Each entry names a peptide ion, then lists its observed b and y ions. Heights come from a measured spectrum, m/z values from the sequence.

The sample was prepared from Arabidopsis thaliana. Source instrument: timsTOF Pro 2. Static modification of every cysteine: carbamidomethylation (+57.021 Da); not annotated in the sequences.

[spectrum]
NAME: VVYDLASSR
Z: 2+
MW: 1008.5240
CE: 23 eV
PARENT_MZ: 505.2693
"ProductMz","intensity %","Ion"
"910.463","54","y8"
"811.394","91","y7"
"648.331","65","y6"
"533.304","81","y5"
"477.234","32","b4"
"420.220","68","y4"
"362.207","100","b3"

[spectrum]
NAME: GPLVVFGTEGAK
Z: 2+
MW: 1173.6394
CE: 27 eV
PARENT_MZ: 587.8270
"ProductMz","intensity %","Ion"
"1020.572","49","y10"
"907.488","22","y9"
"900.483","5","b9"
"808.420","100","y8"
"709.352","36","y7"
"613.371","34","b6"
"562.283","55","y6"
"505.262","59","y5"
"466.302","48","b5"
"367.234","69","b4"
"268.166","78","b3"

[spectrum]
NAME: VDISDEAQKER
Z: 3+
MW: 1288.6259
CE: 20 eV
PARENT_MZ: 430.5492
"ProductMz","intensity %","Ion"
"962.454","46","y8"
"875.422","50","y7"
"760.395","30","y6"
"595.786","42","y10++"
"560.315","74","y4"
"538.273","100","y9++"
"481.731","89","y8++"
"432.257","41","y3"
"380.701","89","y6++"
"304.162","62","y2"

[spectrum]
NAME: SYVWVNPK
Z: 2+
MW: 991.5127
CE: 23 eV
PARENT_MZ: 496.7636
"ProductMz","intensity %","Ion"
"905.488","41","y7"
"846.414","35","b7"
"742.425","99","y6"
"643.356","92","y5"
"457.277","33","y4"
"350.171","59","b3"
"244.166","100","y2"

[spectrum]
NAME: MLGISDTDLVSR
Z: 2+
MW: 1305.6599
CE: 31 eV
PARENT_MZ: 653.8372
"ProductMz","intensity %","Ion"
"1062.543","47","y10"
"1005.521","58","y9"
"892.437","29","y8"
"805.405","37","y7"
"690.378","50","y6"
"589.330","38","y5"
"361.219","100","y3"
"302.153","78","b3"
"245.132","53","b2"

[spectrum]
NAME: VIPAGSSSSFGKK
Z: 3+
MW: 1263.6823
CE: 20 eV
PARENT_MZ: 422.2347
"ProductMz","intensity %","Ion"
"955.484","34","y10"
"884.447","46","y9"
"740.394","53","y7"
"566.330","60","y5"
"526.772","100","y11++"
"479.298","41","y4"
"478.246","89","y10++"

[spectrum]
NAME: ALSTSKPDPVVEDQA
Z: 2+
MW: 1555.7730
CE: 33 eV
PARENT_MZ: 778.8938
"ProductMz","intensity %","Ion"
"1372.659","61","y13"
"1339.674","42","b13"
"1285.627","66","y12"
"1224.647","58","b12"
"1184.579","42","y11"
"1097.547","18","y10"
"1095.604","100","b11"
"996.536","34","b10"
"969.452","29","y9"
"897.468","58","b9"
"800.415","61","b8"
"588.335","58","b6"
"561.251","34","y5"
"462.183","89","y4"
"333.140","69","y3"

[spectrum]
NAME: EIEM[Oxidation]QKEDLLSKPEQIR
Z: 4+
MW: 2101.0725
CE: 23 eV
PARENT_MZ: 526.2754
"ProductMz","intensity %","Ion"
"857.484","39","y7"
"770.452","40","y6"
"642.357","56","y5"
"545.304","45","y4"
"542.330","58","y9++"
"485.788","100","y8++"
"288.203","41","y2"